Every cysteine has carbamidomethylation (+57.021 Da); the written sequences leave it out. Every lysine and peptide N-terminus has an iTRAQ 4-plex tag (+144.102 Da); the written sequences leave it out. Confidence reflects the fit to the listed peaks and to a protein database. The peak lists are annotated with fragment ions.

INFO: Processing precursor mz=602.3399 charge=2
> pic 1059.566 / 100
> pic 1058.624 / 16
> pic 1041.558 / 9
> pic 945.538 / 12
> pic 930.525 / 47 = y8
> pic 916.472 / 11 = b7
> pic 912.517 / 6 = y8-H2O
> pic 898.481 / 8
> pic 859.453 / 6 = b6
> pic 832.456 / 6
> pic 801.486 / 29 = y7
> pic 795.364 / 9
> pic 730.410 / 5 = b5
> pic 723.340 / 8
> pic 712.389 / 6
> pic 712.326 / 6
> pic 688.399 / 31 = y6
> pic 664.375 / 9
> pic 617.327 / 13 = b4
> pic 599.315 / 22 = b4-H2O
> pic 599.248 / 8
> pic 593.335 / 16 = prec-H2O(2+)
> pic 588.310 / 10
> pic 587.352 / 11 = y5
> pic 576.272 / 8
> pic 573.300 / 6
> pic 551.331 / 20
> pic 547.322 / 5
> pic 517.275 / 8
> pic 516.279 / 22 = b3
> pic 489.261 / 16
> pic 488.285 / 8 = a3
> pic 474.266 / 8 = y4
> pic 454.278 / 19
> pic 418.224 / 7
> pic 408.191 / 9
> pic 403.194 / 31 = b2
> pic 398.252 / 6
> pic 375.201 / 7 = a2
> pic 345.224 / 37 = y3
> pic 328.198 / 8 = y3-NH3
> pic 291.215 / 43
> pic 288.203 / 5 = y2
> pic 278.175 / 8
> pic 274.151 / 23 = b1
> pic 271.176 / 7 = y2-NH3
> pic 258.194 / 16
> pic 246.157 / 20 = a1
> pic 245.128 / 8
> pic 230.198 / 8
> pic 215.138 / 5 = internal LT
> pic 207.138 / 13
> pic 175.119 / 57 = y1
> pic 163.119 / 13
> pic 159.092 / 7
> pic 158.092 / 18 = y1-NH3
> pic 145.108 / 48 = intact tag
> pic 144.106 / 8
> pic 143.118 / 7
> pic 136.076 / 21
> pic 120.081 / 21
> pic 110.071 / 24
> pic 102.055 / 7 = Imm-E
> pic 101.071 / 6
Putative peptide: EELTLEGIR
Probability: 99%
Other candidates: none
PTMs: only the fixed ones
Intensity explained: 50%
Bonds covered: 8 of 8
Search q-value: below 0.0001

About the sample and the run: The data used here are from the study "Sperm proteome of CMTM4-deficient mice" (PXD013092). Organism of origin: Mus musculus. Sample details: material: sperm; itraq mix: Cmtm4 knockout and wild type. Digestion protease: trypsin. Instrument | Q Exactive.